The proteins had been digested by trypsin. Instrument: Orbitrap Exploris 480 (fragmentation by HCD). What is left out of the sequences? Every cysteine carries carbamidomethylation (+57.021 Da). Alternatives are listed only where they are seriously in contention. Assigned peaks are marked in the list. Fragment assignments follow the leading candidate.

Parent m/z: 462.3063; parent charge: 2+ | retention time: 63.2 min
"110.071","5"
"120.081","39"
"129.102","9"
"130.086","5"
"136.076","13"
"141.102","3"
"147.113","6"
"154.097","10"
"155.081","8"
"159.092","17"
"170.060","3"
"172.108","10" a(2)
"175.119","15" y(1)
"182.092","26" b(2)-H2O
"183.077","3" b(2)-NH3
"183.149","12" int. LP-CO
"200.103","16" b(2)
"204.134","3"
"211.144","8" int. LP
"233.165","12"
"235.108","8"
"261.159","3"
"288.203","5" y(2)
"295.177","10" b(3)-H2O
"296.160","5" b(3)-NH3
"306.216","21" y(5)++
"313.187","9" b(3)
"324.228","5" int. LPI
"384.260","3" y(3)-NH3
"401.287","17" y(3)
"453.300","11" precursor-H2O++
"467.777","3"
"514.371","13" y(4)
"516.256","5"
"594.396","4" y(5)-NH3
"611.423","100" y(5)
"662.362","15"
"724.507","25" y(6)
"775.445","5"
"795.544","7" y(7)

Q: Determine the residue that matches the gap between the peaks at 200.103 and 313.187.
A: Measured gap 113.084 versus residue mass 113.084: a match to leucine or isoleucine (L/I).

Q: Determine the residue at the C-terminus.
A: Residue: arginine (R).

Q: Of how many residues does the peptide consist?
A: A total of 8 residues.

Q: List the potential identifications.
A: QALPILLR
Confidence in the match: 99%

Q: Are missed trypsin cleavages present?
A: None.

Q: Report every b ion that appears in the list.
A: b2 and b3.